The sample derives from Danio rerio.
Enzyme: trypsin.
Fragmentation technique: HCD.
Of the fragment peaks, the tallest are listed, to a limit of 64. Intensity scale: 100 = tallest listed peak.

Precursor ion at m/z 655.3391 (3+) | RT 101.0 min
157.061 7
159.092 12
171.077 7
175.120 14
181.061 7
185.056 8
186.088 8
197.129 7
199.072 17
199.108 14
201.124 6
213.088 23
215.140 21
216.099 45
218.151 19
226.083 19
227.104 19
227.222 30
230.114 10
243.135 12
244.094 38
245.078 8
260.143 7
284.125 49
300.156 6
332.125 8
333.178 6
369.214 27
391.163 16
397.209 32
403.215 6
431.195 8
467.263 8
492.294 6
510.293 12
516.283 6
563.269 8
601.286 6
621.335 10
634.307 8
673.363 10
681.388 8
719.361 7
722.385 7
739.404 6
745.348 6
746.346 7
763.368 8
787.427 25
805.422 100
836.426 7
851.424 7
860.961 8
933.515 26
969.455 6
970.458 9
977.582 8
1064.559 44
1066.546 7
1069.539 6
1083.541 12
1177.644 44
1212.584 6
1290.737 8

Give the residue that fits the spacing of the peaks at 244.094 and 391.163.
The spacing comes out at 147.069. That corresponds to phenylalanine (F), residue mass 147.068.

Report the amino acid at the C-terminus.
It is arginine (R).

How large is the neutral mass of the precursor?
1962.995 Da [(m/z − 1.00728) × 3].

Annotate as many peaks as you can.
175.12 → y1 +R
492.29 → y4 +LFG
621.34 → y5 +E
805.42 → y7 +PS
403.22 → y7++
933.52 → y8 +K
467.26 → y8++
1064.56 → y9 +M
1177.64 → y10 +I
1290.74 → y11 +I
681.39 → y12++ +A
787.43 → y14++ +PD
860.96 → y15++ +F
244.09 → b2 +NE
391.16 → b3 +F
226.08 → b2-H2O
216.10 → a2
213.09 → PD internal
215.14 → EL-CO internal
243.14 → EL internal
260.14 → MK internal
284.13 → PDA internal
300.16 → DAI internal
397.21 → PDAI internal
431.20 → FPDA internal
510.29 → PDAII internal

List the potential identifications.
NEFPDAIIMKPSELFGR
Est. probability: 99%
Looks chimeric with: TQLEELEDELQATEDAK (3+, m/z 654.65): y2 218.15, b2 230.11, y3 333.18, y5 563.27, b5 601.29, y6 634.31